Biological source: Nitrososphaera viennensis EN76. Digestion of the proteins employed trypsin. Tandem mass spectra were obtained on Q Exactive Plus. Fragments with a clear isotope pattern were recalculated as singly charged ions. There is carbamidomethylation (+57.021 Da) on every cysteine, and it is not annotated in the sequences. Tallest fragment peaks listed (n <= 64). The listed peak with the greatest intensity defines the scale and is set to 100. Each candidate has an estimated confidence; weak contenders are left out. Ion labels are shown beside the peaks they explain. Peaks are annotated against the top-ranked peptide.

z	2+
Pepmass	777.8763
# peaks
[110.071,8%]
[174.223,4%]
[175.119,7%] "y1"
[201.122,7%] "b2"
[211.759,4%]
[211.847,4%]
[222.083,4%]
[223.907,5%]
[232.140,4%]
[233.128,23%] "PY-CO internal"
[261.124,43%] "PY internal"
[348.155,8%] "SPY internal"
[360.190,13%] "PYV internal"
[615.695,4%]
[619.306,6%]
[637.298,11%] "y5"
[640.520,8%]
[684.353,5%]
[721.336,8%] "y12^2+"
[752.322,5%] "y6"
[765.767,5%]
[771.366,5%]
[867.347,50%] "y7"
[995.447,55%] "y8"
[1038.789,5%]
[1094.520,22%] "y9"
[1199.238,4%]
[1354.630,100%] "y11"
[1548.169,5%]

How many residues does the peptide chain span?
The peptide is 13 residues long.

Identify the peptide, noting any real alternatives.
1. LSPYVKDDTEMTR	0.99

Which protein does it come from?
Putative aspartokinase (NVIE_021110, A0A060HLL3), residues 363 to 375.